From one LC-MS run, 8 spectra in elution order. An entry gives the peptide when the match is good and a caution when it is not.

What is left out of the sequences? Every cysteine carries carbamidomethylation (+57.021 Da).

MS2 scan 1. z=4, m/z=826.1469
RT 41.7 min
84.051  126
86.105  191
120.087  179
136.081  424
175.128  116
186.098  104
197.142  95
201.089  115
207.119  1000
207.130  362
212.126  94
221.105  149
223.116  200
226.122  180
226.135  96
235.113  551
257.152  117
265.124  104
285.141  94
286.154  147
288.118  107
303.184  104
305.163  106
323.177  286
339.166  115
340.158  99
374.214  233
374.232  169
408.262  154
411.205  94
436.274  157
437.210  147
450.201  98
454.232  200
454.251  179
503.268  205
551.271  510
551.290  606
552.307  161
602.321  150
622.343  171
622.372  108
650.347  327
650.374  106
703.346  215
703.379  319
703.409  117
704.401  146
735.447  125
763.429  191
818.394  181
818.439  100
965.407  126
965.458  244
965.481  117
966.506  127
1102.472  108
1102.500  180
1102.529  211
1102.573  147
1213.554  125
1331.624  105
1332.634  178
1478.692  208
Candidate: SFVPPQLDVLSYGGAEYFTQHFDTVEAGAR
Assignment confidence: fairly confident
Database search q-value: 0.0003
Observed mass: 3300.558 Da
Annotated peaks:
84.051  126 unknown
86.105  191 unknown
120.087  179 unknown
136.081  424 unknown
175.128  116 unknown
186.098  104 unknown
197.142  95 unknown
201.089  115 unknown
207.119  1000 a2
207.130  362 unknown
212.126  94 unknown
221.105  149 unknown
223.116  200 unknown
226.122  180 unknown
226.135  96 unknown
235.113  551 b2
257.152  117 unknown
265.124  104 unknown
285.141  94 unknown
286.154  147 y3-NH3
288.118  107 unknown
303.184  104 y3
305.163  106 unknown
323.177  286 int. PPQ
339.166  115 unknown
340.158  99 unknown
374.214  233 y4
374.232  169 unknown
408.262  154 unknown
411.205  94 unknown
436.274  157 unknown
437.210  147 unknown
450.201  98 unknown
454.232  200 int. PQLD
454.251  179 unknown
503.268  205 y5
551.271  510 unknown
551.290  606 int. PPQLD
552.307  161 unknown
602.321  150 y6
622.343  171 unknown
622.372  108 unknown
650.347  327 int. PPQLDV
650.374  106 unknown
703.346  215 unknown
703.379  319 y7
703.409  117 unknown
704.401  146 unknown
735.447  125 unknown
763.429  191 unknown
818.394  181 y8
818.439  100 unknown
965.407  126 unknown
965.458  244 y9
965.481  117 b9-H2O
966.506  127 b9-NH3
1102.472  108 unknown
1102.500  180 unknown
1102.529  211 y10
1102.573  147 unknown
1213.554  125 y11-NH3
1331.624  105 y12
1332.634  178 unknown
1478.692  208 y13

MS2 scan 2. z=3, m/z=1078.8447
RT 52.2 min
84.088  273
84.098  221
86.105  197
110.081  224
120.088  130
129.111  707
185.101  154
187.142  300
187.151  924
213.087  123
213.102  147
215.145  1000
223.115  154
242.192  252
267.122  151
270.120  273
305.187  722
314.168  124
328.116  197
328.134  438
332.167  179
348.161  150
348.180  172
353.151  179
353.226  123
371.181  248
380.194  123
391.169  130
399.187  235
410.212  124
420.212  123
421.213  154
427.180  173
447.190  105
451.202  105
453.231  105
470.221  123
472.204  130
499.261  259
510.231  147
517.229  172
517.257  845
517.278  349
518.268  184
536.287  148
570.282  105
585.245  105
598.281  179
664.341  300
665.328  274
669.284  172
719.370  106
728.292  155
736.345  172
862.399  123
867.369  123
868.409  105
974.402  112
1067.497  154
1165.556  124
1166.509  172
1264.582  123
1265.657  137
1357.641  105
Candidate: TLLNPDDVM[Oxidation]DGVASM[Oxidation]IHEVGIEAMFPDGTK
Assignment confidence: fairly confident
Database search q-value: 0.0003
Species: Helicobacter pylori
Observed mass: 3233.512 Da
Annotated peaks:
84.088  273 unknown
84.098  221 unknown
86.105  197 unknown
110.081  224 unknown
120.088  130 unknown
129.111  707 unknown
185.101  154 unknown
187.142  300 a2
187.151  924 unknown
213.087  123 unknown
213.102  147 unknown
215.145  1000 b2
223.115  154 unknown
242.192  252 unknown
267.122  151 unknown
270.120  273 unknown
305.187  722 y3
314.168  124 int. IEA
328.116  197 int. PDD
328.134  438 unknown
332.167  179 unknown
348.161  150 int. SM[Oxidation]I
348.180  172 unknown
353.151  179 unknown
353.226  123 unknown
371.181  248 unknown
380.194  123 int. IHE
391.169  130 unknown
399.187  235 unknown
410.212  124 unknown
420.212  123 y4
421.213  154 unknown
427.180  173 int. PDDV
447.190  105 unknown
451.202  105 unknown
453.231  105 unknown
470.221  123 unknown
472.204  130 unknown
499.261  259 y5-H2O
510.231  147 unknown
517.229  172 unknown
517.257  845 y5
517.278  349 unknown
518.268  184 y5 isotope
536.287  148 unknown
570.282  105 unknown
585.245  105 unknown
598.281  179 unknown
664.341  300 y6
665.328  274 unknown
669.284  172 unknown
719.370  106 unknown
728.292  155 unknown
736.345  172 unknown
862.399  123 unknown
867.369  123 unknown
868.409  105 b8
974.402  112 unknown
1067.497  154 unknown
1165.556  124 y11
1166.509  172 unknown
1264.582  123 y12
1265.657  137 unknown
1357.641  105 b13

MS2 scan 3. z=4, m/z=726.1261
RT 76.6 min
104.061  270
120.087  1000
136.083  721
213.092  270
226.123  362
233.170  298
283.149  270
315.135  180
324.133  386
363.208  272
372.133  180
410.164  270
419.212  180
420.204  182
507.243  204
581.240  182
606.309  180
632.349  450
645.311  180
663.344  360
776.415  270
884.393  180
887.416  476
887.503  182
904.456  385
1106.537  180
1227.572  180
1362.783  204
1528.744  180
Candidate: FIEELLGIGFKDPVEYFQLGVSGSEK
Assignment confidence: fairly confident
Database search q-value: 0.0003
Species: Helicobacter pylori
Observed mass: 2900.475 Da
Annotated peaks:
104.061  270 unknown
120.087  1000 unknown
136.083  721 unknown
213.092  270 unknown
226.123  362 unknown
233.170  298 a2
283.149  270 unknown
315.135  180 unknown
324.133  386 unknown
363.208  272 unknown
372.133  180 unknown
410.164  270 unknown
419.212  180 unknown
420.204  182 y4
507.243  204 y5
581.240  182 unknown
606.309  180 y6
632.349  450 b5
645.311  180 y7-H2O
663.344  360 y7
776.415  270 y8
884.393  180 unknown
887.416  476 y9-NH3
887.503  182 unknown
904.456  385 y9
1106.537  180 unknown
1227.572  180 unknown
1362.783  204 b12
1528.744  180 unknown

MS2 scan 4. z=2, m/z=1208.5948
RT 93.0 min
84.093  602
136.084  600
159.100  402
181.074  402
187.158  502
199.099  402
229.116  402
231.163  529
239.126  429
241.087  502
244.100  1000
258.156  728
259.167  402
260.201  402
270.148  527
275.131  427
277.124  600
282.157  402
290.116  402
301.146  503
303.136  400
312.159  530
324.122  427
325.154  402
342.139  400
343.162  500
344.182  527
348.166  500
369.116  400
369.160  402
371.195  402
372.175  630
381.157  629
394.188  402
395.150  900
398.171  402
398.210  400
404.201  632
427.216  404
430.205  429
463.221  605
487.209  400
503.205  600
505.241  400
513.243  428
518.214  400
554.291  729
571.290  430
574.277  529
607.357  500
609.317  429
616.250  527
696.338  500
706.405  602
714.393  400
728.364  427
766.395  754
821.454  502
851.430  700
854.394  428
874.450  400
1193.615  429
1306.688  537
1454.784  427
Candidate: DQVSGLLHTIELSSDDVFEAIK
Assignment confidence: fairly confident
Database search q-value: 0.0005
Species: Helicobacter pylori
Observed mass: 2415.175 Da
Annotated peaks:
84.093  602 unknown
136.084  600 unknown
159.100  402 unknown
181.074  402 unknown
187.158  502 unknown
199.099  402 unknown
229.116  402 unknown
231.163  529 unknown
239.126  429 unknown
241.087  502 unknown
244.100  1000 b2
258.156  728 unknown
259.167  402 unknown
260.201  402 y2
270.148  527 unknown
275.131  427 unknown
277.124  600 unknown
282.157  402 unknown
290.116  402 unknown
301.146  503 unknown
303.136  400 unknown
312.159  530 unknown
324.122  427 unknown
325.154  402 b3-H2O
342.139  400 unknown
343.162  500 b3
344.182  527 unknown
348.166  500 unknown
369.116  400 unknown
369.160  402 unknown
371.195  402 unknown
372.175  630 unknown
381.157  629 unknown
394.188  402 unknown
395.150  900 unknown
398.171  402 unknown
398.210  400 unknown
404.201  632 unknown
427.216  404 unknown
430.205  429 b4
463.221  605 unknown
487.209  400 b5
503.205  600 unknown
505.241  400 unknown
513.243  428 unknown
518.214  400 unknown
554.291  729 unknown
571.290  430 unknown
574.277  529 unknown
607.357  500 y5
609.317  429 unknown
616.250  527 unknown
696.338  500 b7-NH3
706.405  602 y6
714.393  400 unknown
728.364  427 unknown
766.395  754 unknown
821.454  502 y7
851.430  700 unknown
854.394  428 unknown
874.450  400 unknown
1193.615  429 b11
1306.688  537 b12
1454.784  427 unknown

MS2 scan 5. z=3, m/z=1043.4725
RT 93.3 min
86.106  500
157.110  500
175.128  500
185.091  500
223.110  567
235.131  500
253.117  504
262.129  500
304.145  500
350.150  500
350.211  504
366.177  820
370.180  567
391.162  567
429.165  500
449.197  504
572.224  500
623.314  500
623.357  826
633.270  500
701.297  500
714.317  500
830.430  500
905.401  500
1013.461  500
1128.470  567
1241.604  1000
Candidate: SPNSFGFVSPHDIGQMWIDQFDWVYR
Assignment confidence: tentative
Observed mass: 3127.396 Da
Annotated peaks:
86.106  500 unknown
157.110  500 unknown
175.128  500 unknown
185.091  500 b2
223.110  567 unknown
235.131  500 unknown
253.117  504 unknown
262.129  500 unknown
304.145  500 unknown
350.150  500 unknown
350.211  504 unknown
366.177  820 unknown
370.180  567 unknown
391.162  567 unknown
429.165  500 unknown
449.197  504 unknown
572.224  500 b6-H2O
623.314  500 y4
623.357  826 unknown
633.270  500 unknown
701.297  500 unknown
714.317  500 y10++
830.430  500 unknown
905.401  500 b9-H2O
1013.461  500 y7
1128.470  567 y8
1241.604  1000 y9

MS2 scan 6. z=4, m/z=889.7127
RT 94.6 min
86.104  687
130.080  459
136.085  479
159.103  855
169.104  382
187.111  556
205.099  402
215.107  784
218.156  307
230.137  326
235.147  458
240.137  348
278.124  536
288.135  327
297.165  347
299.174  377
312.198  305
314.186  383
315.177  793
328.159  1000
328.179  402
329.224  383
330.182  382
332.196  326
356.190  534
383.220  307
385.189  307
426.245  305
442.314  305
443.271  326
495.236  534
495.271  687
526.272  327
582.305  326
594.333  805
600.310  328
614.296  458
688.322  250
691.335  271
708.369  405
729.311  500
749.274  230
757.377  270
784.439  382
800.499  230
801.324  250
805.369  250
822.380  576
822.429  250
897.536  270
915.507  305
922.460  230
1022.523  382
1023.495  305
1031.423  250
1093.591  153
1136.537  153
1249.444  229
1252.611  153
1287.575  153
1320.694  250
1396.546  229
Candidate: LSVGLFGGIALAGTSWLNSEYVNLATVNNVYNAK
Assignment confidence: fairly confident
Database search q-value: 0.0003
Observed mass: 3554.822 Da
Annotated peaks:
86.104  687 unknown
130.080  459 unknown
136.085  479 unknown
159.103  855 unknown
169.104  382 unknown
187.111  556 unknown
205.099  402 unknown
215.107  784 unknown
218.156  307 y2
230.137  326 unknown
235.147  458 unknown
240.137  348 unknown
278.124  536 unknown
288.135  327 unknown
297.165  347 unknown
299.174  377 int. NLA
312.198  305 unknown
314.186  383 y3-H2O
315.177  793 y3-NH3
328.159  1000 unknown
328.179  402 unknown
329.224  383 unknown
330.182  382 unknown
332.196  326 y3
356.190  534 unknown
383.220  307 unknown
385.189  307 unknown
426.245  305 unknown
442.314  305 unknown
443.271  326 unknown
495.236  534 unknown
495.271  687 y4
526.272  327 unknown
582.305  326 unknown
594.333  805 y5
600.310  328 unknown
614.296  458 unknown
688.322  250 unknown
691.335  271 y6-NH3
708.369  405 y6
729.311  500 unknown
749.274  230 unknown
757.377  270 unknown
784.439  382 unknown
800.499  230 unknown
801.324  250 unknown
805.369  250 y7-NH3
822.380  576 unknown
822.429  250 y7
897.536  270 b10-H2O
915.507  305 b10
922.460  230 unknown
1022.523  382 y9
1023.495  305 unknown
1031.423  250 unknown
1093.591  153 y10
1136.537  153 unknown
1249.444  229 unknown
1252.611  153 unknown
1287.575  153 unknown
1320.694  250 y12
1396.546  229 unknown

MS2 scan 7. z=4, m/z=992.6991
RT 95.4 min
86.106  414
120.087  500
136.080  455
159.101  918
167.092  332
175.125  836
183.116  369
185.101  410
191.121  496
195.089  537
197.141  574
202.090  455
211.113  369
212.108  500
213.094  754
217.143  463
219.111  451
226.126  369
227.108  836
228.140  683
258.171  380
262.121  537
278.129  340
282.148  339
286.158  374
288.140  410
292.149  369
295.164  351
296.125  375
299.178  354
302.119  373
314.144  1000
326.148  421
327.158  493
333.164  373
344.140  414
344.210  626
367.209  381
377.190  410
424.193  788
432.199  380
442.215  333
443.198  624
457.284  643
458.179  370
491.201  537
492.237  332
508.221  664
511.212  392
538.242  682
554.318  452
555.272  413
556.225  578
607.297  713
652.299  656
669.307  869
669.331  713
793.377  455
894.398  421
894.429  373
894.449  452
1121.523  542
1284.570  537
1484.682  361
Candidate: DPQTNLPNPDMVWDFWSNVPESLYQVTWVMSDR isolated at M+1
Assignment confidence: fairly confident
Observed mass: 3966.767 Da (M+1 peak)
Annotated peaks:
86.106  414 unknown
120.087  500 unknown
136.080  455 imm Y
159.101  918 unknown
167.092  332 unknown
175.125  836 y1
183.116  369 unknown
185.101  410 a2
191.121  496 unknown
195.089  537 unknown
197.141  574 unknown
202.090  455 unknown
211.113  369 unknown
212.108  500 unknown
213.094  754 b2
217.143  463 unknown
219.111  451 unknown
226.126  369 unknown
227.108  836 unknown
228.140  683 unknown
258.171  380 unknown
262.121  537 unknown
278.129  340 unknown
282.148  339 unknown
286.158  374 unknown
288.140  410 unknown
292.149  369 unknown
295.164  351 unknown
296.125  375 int. PES-H2O
299.178  354 unknown
302.119  373 unknown
314.144  1000 int. PES
326.148  421 unknown
327.158  493 unknown
333.164  373 unknown
344.140  414 unknown
344.210  626 unknown
367.209  381 unknown
377.190  410 y3
424.193  788 b4-H2O
432.199  380 unknown
442.215  333 b4
443.198  624 int. PDMV
457.284  643 unknown
458.179  370 int. NPDM
491.201  537 y4-NH3
492.237  332 unknown
508.221  664 y4
511.212  392 unknown
538.242  682 b5-H2O
554.318  452 unknown
555.272  413 unknown
556.225  578 b5
607.297  713 y5
652.299  656 b6-NH3
669.307  869 unknown
669.331  713 b6
793.377  455 y6
894.398  421 unknown
894.429  373 y7
894.449  452 unknown
1121.523  542 y9
1284.570  537 y10
1484.682  361 y12

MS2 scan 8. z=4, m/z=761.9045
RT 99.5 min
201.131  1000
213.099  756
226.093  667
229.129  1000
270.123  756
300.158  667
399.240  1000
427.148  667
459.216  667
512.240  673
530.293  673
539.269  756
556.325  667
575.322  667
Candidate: SLSLDLGKNSDLQSVKNSVNGTLVGNGLSK
Assignment confidence: tentative
Observed mass: 3043.589 Da
Annotated peaks:
201.131  1000 b2
213.099  756 unknown
226.093  667 unknown
229.129  1000 unknown
270.123  756 unknown
300.158  667 unknown
399.240  1000 unknown
427.148  667 unknown
459.216  667 unknown
512.240  673 unknown
530.293  673 y11++
539.269  756 unknown
556.325  667 unknown
575.322  667 y6

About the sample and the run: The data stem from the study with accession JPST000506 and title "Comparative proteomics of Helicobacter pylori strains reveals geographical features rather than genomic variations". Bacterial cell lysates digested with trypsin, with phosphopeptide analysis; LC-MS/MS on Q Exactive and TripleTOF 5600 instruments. The enzyme used for digestion was trypsin.